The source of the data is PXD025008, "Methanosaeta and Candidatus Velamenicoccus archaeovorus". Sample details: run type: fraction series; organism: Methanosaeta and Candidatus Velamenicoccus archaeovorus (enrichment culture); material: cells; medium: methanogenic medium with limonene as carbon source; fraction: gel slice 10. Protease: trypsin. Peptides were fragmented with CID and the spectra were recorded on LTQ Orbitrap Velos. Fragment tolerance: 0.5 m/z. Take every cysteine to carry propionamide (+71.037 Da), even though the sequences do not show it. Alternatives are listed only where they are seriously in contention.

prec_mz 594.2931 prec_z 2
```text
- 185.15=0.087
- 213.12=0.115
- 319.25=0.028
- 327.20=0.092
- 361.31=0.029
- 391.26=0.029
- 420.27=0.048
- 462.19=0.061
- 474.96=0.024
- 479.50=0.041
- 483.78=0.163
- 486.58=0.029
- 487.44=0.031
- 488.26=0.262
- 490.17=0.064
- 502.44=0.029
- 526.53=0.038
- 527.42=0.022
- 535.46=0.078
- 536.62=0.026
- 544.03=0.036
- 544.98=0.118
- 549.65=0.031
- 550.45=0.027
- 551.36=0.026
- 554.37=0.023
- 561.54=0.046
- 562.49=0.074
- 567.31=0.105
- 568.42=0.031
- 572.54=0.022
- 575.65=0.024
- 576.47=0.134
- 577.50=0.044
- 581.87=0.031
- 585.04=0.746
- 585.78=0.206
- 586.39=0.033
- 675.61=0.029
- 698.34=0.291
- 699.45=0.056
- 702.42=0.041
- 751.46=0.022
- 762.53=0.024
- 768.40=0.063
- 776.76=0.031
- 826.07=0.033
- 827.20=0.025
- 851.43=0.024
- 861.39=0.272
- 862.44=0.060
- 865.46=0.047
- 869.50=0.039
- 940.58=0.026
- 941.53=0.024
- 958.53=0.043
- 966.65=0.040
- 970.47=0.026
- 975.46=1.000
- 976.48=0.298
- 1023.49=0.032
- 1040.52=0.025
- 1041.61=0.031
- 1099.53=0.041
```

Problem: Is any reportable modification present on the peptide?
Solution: Yes, it has oxidation on M6.

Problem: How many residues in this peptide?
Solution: Its length is 10 residues.

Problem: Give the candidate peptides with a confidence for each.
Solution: VINYMM[+15.9949]TTAK (prob. 85%) or VINYM[+15.9949]MTTAK (prob. 15%)

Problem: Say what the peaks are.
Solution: a2 (185.15) | b2 (213.12) | y3 (319.25) | b3 (327.20) | y4 (420.27) | a4 (462.19) | y8++ (488.26) | y9++ (544.98) | y5 (567.31) | y5 13C (568.42) | precursor-H2O++ (585.04) | y6 (698.34) | y6 13C (699.45) | b6 (768.40) | b7-H2O (851.43) | y7 (861.39) | y7 13C (862.44) | b7 (869.50) | b8 (970.47) | y8 (975.46) | y8 13C (976.48) | b9-H2O (1023.49) | b9 (1041.61)

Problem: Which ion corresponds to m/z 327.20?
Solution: That's b3 at m/z 327.20, in other words the first 3 residues (VIN), charge 1+.

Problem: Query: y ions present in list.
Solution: y3, y4, y5, y6, y7, y8 and y9.

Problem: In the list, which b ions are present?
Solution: b2, b3, b6, b7, b8 and b9.

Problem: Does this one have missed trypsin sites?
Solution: It has none.